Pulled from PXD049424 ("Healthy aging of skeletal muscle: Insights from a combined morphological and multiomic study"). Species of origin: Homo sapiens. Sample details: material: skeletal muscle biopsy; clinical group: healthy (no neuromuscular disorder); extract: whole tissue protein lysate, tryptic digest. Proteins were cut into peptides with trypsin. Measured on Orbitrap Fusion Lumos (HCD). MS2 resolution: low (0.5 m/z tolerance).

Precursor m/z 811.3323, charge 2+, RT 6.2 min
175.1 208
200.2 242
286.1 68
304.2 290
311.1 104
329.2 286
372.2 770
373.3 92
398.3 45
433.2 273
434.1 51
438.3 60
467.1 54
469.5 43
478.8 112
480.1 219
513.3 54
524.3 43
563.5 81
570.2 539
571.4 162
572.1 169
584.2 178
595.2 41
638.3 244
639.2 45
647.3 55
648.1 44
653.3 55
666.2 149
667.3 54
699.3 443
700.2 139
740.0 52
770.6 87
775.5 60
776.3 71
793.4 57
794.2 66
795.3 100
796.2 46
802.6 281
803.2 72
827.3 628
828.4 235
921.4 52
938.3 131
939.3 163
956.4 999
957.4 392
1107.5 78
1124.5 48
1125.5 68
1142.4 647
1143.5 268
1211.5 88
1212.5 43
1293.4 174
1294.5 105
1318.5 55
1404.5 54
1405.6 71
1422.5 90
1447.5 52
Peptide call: AKEC(triox)WEQEHEER
Confidence: high
Mods: trioxidation on C4
Molecular formula: C65H96N20O27S
Monoisotopic mass: 1620.6474 Da
Explained intensity: 77%
Bond coverage: 11 of 11
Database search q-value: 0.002
From protein: Troponin I, slow skeletal muscle (TNNI1, P19237)
Fragment matches: 956.4 y7+, 1142.4 y8+, 827.3 y6+, 570.2 y4+, 699.3 y5+, 957.4 y7+ 13C, 304.2 y2+, 329.2 b3+, 802.6 p-H2O++, 433.2 y3+, 1143.5 y8+ 13C, 638.3 a5+, 200.2 b2+, 828.4 y6+ 13C, 480.1 b4+, 175.1 y1+, 1293.4 y9+, 939.3 y7-NH3+, 571.4 y4+ 13C, 666.2 b5+, 700.2 y5+ 13C, 938.3 y7-H2O+, 478.8 y7++, 1294.5 y9+ 13C, 311.1 b3-H2O+, 795.3 b6+, 1422.5 y10+, 776.3 y11++, 286.1 y2-H2O+, 1125.5 y8-NH3+, 1318.5 b10+, 647.3 y9++, 1404.5 y10-H2O+, 667.3 b5+ 13C, 1447.5 b11+, 434.1 y3+ 13C, 1124.5 y8-H2O+, 796.2 b6+ 13C, 595.2 b9++